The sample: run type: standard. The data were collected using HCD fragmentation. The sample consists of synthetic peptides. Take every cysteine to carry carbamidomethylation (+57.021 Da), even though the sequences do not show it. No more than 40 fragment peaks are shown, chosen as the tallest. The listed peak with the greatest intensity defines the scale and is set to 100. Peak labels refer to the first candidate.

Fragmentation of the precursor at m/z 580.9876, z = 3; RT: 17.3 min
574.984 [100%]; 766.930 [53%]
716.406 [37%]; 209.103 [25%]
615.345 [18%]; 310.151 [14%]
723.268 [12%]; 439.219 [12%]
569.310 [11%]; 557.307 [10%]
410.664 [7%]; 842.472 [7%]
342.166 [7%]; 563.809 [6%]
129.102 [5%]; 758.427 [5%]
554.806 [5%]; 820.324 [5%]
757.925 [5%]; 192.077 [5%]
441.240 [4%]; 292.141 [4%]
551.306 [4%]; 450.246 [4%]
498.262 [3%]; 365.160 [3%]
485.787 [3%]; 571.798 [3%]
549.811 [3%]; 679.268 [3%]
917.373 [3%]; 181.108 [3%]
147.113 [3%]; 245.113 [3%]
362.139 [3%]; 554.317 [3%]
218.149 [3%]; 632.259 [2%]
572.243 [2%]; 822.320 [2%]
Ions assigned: y1 +K at 147.113, y2 +A at 218.149, y6 at 615.345, y8 +NI at 842.472, y9 2+ +K at 485.787, y10 2+ +H at 554.317, y13 2+ +PQV at 716.406, y14 2+ +T at 766.930, y15 3+ +H at 557.307, b2 +AH at 209.103, b3 +T at 310.151, b8 2+ at 450.246, b10 2+ +NI at 563.809, y1-H2O at 129.102, y14-H2O 2+ at 757.925, b3-H2O at 292.141, b8-H2O 2+ at 441.240, b9-H2O 2+ at 498.262, b10-H2O 2+ at 554.806, a2 at 181.108, precursor-H2O 3+ at 574.984, y14-H2O 2+ 13C at 758.427
Peptide matches:
  AHTPQVHKNIPSVNAK - 99%
Mods: none
Calculated monoisotopic mass: 1739.9431 Da
Error: -1.2 ppm
Cleavages seen: 9 of 15
Measured neutral mass: 1739.941 Da
Residues whose order the peaks leave open: P4-V6, N9-I10, P11-N14